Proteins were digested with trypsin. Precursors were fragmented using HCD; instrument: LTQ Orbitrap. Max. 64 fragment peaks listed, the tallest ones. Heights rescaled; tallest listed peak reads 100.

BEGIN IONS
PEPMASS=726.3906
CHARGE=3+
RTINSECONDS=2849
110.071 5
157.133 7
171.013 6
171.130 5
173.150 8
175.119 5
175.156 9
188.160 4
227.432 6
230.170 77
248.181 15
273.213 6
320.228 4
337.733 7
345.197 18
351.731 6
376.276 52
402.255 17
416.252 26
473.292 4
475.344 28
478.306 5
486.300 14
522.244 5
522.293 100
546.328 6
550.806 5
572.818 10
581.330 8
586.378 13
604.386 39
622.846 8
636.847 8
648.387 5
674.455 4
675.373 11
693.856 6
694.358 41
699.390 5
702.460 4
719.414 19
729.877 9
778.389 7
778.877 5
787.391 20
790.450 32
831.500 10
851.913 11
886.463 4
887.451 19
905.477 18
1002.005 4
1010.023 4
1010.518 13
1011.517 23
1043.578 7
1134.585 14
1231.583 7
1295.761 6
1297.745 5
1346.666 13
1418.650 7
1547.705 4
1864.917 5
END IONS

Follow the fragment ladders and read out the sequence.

Precursor neutral mass is 2176.150 Da (m/z 726.3906, charge state 3+).

y series, reading in from the C-terminus, initial value water plus a proton (19.018):
y1 376.276: +357.258 = K(+229.16)
y2 475.344: +99.068 = V
y3 604.386: +129.042 = E
y4 719.414: +115.028 = D
y5 790.450: +71.036 = A
y6 905.477: +115.027 = D
y8 1134.585: +229.108 = a gap consistent with Q + T
y10 1346.666: +212.081 = a gap consistent with D + P
Interval from the last y ion to the full peptide (MH+): 830.49 = a stretch of undetermined residues

b series, reading in from the N-terminus, initial value a proton (1.007):
b1 345.197: +344.190 = D with the terminal +229.16
b2 702.460: +357.263 = K(+229.16)
b3 831.500: +129.040 = E
b5 1043.578: +212.078 = a gap consistent with D + P

Combined: (+229.16)-DK(+229.16)E<212.078><229.108>DADEVK(+229.16). These steps give only the mass of each gap.

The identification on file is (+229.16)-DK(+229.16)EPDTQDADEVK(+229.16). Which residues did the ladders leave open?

212.078 Da is PD, whose residues add up to 212.080.
229.108 Da is TQ, whose residues add up to 229.106.
Calculated mass 2176.147 Da; observed 2176.150 Da.

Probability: 0.99
Assigned peaks: 230.170 -> whole tag | 345.197 -> b1 | 351.731 -> b2(2+) | 376.276 -> y1 | 416.252 -> b3(2+) | 475.344 -> y2 | 522.293 -> b5(2+) | 572.818 -> b6(2+) | 586.378 -> y3-H2O | 604.386 -> y3 | 636.847 -> b7(2+) | 674.455 -> a2 | 694.358 -> b8(2+) | 699.390 -> K(+229.16)EPD internal | 702.460 -> b2 | 719.414 -> y4 | 729.877 -> b9(2+) | 778.389 -> b10-H2O(2+) | 778.877 -> b10-NH3(2+) | 787.391 -> b10(2+) | 790.450 -> y5 | 831.500 -> b3 | 851.913 -> b11(2+) | 905.477 -> y6 | 1043.578 -> b5 | 1134.585 -> y8 | 1346.666 -> y10